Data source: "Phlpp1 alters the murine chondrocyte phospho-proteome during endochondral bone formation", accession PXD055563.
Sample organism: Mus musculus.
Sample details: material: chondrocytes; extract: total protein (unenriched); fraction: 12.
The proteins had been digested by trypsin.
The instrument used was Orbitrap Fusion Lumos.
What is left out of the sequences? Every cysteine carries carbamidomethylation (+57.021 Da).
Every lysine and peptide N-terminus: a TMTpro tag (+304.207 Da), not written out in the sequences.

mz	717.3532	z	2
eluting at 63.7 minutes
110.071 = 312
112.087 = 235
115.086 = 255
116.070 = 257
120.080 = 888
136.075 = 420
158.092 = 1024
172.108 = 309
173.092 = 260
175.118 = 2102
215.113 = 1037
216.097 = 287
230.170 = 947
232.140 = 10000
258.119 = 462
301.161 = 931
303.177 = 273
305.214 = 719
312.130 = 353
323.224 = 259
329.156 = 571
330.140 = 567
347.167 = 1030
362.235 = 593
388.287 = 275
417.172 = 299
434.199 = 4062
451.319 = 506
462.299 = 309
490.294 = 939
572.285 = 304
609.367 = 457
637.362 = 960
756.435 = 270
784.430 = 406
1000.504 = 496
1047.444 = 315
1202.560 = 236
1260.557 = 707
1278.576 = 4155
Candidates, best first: {"GQFFTDSN(deam)GR": "99%"}
Chemical formula: C56[13C]7H93N15[15N]2O21
Calculated mass: 1432.6907 Da
Precursor error: +0.8 ppm
Explained intensity: 70%
Bonds covered: 8 of 9
Measured neutral mass: 1432.692 Da
Residues the ladder does not order: T5-D6
Peaks accounted for:
110.071 = 312 "n/a"
112.087 = 235 "immonium R-NH3"
115.086 = 255 "n/a"
116.070 = 257 "n/a"
120.080 = 888 "immonium F"
136.075 = 420 "n/a"
158.092 = 1024 "y(1)-NH3"
172.108 = 309 "n/a"
173.092 = 260 "n/a"
175.118 = 2102 "y(1)"
215.113 = 1037 "y(2)-NH3"
216.097 = 287 "n/a"
230.170 = 947 "n/a"
232.140 = 10000 "y(2)"
258.119 = 462 "n/a"
301.161 = 931 "n/a"
303.177 = 273 "n/a"
305.214 = 719 "cleaved tag"
312.130 = 353 "n/a"
323.224 = 259 "n/a"
329.156 = 571 "y(3)-H2O"
330.140 = 567 "y(3)-NH3"
347.167 = 1030 "y(3)"
362.235 = 593 "b(1)"
388.287 = 275 "n/a"
417.172 = 299 "y(4)-NH3"
434.199 = 4062 "y(4)"
451.319 = 506 "n/a"
462.299 = 309 "a(2)"
490.294 = 939 "b(2)"
572.285 = 304 "n/a"
609.367 = 457 "a(3)"
637.362 = 960 "b(3)"
756.435 = 270 "a(4)"
784.430 = 406 "b(4)"
1000.504 = 496 "b(6)"
1047.444 = 315 "n/a"
1202.560 = 236 "b(8)"
1260.557 = 707 "n/a"
1278.576 = 4155 "n/a"